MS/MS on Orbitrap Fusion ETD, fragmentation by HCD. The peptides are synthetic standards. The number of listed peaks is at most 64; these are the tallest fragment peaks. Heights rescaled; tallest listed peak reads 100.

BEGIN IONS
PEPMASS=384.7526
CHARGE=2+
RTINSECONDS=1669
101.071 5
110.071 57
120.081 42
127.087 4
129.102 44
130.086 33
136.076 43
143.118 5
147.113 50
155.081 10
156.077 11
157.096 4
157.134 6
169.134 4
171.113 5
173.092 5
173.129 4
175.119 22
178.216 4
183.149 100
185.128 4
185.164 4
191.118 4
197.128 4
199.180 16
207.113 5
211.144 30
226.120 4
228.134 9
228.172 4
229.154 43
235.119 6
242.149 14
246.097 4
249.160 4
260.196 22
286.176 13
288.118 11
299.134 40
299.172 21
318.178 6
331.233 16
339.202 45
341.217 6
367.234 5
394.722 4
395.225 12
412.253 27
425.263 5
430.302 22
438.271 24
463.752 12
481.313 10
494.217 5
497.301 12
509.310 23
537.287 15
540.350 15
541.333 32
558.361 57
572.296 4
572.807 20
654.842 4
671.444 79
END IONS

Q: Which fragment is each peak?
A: y1 +K = 147.113; y2 +I = 260.196; y3 +A = 331.233; y4 +V = 430.302; y5 +Q = 558.361; y6 +L = 671.444; b2 +PL = 211.144; b3 +Q = 339.202; b4 +V = 438.271; b5 +A = 509.310; y1-H2O = 129.102; y1-NH3 = 130.086; y5-NH3 = 541.333; a2 = 183.149; a5 = 481.313; int(VA-CO) = 143.118; int(AI-CO) = 157.134; int(VA) = 171.113; int(AI) = 185.128; int(QV) = 228.134; int(LQ) = 242.149; int(QVA) = 299.172; int(LQV) = 341.217; int(LQVA) = 412.253; Imm-Q = 101.071

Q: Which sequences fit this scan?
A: PLQVAIK
ID confidence: 0.99

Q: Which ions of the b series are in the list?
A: b2, b3, b4 and b5.

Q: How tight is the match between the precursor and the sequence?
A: m/z calculated: 384.7525. Resulting error: +0.2 ppm.